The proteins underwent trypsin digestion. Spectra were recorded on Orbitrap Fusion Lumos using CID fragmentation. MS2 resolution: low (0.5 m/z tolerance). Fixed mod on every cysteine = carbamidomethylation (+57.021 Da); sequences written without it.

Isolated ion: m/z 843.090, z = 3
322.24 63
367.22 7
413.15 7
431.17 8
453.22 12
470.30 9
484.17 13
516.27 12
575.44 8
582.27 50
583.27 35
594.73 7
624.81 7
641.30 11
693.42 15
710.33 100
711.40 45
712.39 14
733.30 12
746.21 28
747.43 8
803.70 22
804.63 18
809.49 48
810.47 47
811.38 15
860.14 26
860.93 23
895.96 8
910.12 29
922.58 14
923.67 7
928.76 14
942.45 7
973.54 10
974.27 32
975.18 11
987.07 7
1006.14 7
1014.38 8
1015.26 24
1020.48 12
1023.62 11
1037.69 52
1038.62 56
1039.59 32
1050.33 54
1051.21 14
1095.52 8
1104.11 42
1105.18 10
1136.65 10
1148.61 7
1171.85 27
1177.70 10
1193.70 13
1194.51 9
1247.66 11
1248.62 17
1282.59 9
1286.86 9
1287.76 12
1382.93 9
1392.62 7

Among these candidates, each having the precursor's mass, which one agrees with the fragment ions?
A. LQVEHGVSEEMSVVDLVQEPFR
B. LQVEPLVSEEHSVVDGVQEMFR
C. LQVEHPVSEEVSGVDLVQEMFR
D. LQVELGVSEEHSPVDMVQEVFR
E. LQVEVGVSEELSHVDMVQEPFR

C, which is LQVEHPVSEEVSGVDLVQEMFR.

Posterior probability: 0.99
Annotated peaks: y2 (322.24) | y3 (453.22) | b4 (470.30) | y4 (582.27) | b11++ (624.81) | y11++ (641.30) | y5-NH3 (693.42) | y5 (710.33) | y5 M+1 (711.40) | b14++ or y13-H2O++ (746.21) | b15++ or b7 (803.70) | y6 (809.49) | b16++ (860.14) | y7 (922.58) | y7 M+1 (923.67) | b18++ (973.54) | y8-NH3 or y18-H2O++ (1020.48) | y8 (1037.69) | y9 (1136.65) | b10 (1148.61) | y10 (1193.70) | y10 M+1 (1194.51) | b11 (1247.66)